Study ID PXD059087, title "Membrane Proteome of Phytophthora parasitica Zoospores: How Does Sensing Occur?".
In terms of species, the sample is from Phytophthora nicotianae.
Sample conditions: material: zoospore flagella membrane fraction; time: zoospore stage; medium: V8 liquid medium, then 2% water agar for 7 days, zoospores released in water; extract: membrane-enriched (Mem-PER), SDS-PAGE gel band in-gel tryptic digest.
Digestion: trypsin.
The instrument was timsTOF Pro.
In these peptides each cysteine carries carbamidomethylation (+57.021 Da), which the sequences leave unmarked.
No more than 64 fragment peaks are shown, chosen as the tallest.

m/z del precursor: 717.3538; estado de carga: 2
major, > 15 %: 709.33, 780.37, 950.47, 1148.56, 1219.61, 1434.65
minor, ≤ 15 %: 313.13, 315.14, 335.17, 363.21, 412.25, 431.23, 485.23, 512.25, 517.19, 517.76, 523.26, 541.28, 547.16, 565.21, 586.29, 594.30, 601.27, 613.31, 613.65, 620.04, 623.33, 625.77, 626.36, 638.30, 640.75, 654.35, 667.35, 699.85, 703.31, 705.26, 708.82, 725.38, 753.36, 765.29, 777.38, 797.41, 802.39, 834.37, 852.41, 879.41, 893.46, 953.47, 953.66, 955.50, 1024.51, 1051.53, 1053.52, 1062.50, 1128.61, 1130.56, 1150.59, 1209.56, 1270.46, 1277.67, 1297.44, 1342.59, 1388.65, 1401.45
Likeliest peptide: DVAPTGLAADYNAR
Match confidence: 99%
Mass error: -1.1 ppm
Explained intensity: 58%
Bond coverage: 9 of 13
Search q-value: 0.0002
Neutral mass: 1432.693 Da
Order taken from the database: D1-V2, Y11-R14
Annotated peaks:
y4 523.26
y5 +D 638.30
y6 +A 709.33
y7 +A 780.37
y8 +L 893.46
y9 +G 950.47
y10 +T 1051.53
y11 +P 1148.56
y12 +A 1219.61
b7 654.35
b8 +A 725.38
y11-H2O 1130.56